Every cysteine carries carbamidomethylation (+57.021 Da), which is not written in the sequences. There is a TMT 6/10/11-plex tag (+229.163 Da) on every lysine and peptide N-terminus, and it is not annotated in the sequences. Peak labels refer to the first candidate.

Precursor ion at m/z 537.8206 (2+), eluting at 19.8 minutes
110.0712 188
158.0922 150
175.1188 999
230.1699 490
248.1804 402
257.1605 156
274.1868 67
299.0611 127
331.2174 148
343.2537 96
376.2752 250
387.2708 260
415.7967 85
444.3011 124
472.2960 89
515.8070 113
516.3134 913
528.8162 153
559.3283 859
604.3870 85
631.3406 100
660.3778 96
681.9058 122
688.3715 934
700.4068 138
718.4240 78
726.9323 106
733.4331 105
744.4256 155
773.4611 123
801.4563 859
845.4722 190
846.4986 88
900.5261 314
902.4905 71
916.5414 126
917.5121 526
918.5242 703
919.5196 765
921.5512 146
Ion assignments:
175.12	y1 +R
274.19	y2 +V
387.27	y3 +L
516.31	y4 +E
631.34	y5 +D
744.43	y6 +I
331.22	b1 +T
444.30	b2 +I
559.33	b3 +D
688.37	b4 +E
801.46	b5 +L
900.53	b6 +V
158.09	y1-NH3
257.16	y2-NH3
660.38	a4
773.46	a5
528.82	precursor-H2O++
230.17	tag ion
Assignment: TIDELVR
Reliability: 99%
PTMs: only the fixed ones
Theoretical neutral mass: 1073.6284 Da
Precursor error: -1.6 ppm
Share of listed intensity explained: 60%
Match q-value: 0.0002
From protein: Clustered mitochondria protein homolog (CLU1, G0S6Y4)
Protein positions: 1229-1235
Protein's organism: Chaetomium thermophilum
Order not fixed by the main ion series: none

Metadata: The sample was prepared from Thermochaetoides thermophila. Recorded for this sample: strain: CGMCC 3.17990; material: mycelium; medium: CCM medium; time: 3 days growth; temperature: 30, 50 and 55 °C mixed in one TMT set; fraction: 15. The proteins underwent trypsin digestion. Setup: Q Exactive Plus, HCD.